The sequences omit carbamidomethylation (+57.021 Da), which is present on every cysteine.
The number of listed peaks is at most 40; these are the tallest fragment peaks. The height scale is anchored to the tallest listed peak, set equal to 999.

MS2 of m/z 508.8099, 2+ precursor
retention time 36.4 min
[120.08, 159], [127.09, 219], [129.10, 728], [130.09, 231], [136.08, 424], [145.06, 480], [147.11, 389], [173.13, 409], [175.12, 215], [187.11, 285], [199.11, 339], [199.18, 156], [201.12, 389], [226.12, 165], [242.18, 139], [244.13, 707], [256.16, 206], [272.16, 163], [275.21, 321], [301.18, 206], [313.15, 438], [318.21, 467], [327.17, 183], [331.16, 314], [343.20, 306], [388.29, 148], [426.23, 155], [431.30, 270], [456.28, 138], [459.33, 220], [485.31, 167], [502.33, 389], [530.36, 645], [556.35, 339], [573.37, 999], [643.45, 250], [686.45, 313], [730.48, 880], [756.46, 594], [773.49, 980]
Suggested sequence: SGVSLAALK[+43.0058]K, fairly confident, 85%
PTMs: carbamylation on K9 | Theoretical neutral mass: 1015.6026 Da | Error: +2.6 ppm | Matched intensity: 70% | Observed mass: 1015.605 Da
Fragment ions:
[120.08, 159] none, [127.09, 219] none, [129.10, 728] y1-H2O, [130.09, 231] y1-NH3, [136.08, 424] none, [145.06, 480] b2, [147.11, 389] y1, [173.13, 409] SL-CO internal, [175.12, 215] none, [187.11, 285] VS internal, [199.11, 339] none, [199.18, 156] none, [201.12, 389] SL internal, [226.12, 165] b3-H2O, [242.18, 139] none, [244.13, 707] b3, [256.16, 206] LAA internal, [272.16, 163] SLA internal, [275.21, 321] none, [301.18, 206] y2-NH3, [313.15, 438] b4-H2O, [318.21, 467] y2, [327.17, 183] none, [331.16, 314] b4, [343.20, 306] SLAA internal, [388.29, 148] none, [426.23, 155] b5-H2O, [431.30, 270] y3, [456.28, 138] y9-H2O(2+), [459.33, 220] none, [485.31, 167] y4-NH3, [502.33, 389] y4, [530.36, 645] none, [556.35, 339] y5-NH3, [573.37, 999] y5, [643.45, 250] none, [686.45, 313] y6, [730.48, 880] none, [756.46, 594] y7-NH3, [773.49, 980] y7

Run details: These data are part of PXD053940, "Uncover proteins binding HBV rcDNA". Sample species: Homo sapiens. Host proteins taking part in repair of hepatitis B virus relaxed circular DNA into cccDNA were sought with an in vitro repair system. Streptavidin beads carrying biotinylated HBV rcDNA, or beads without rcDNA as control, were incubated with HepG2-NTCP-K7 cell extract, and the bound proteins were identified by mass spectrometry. Recorded for this sample: strain: HepG2-NTCP-K7; material: cell extract; time: 5 min; extract: streptavidin bead pull-down, urea elution. The digestion used trypsin. Fragmentation by HCD; spectra measured on Orbitrap Exploris 480.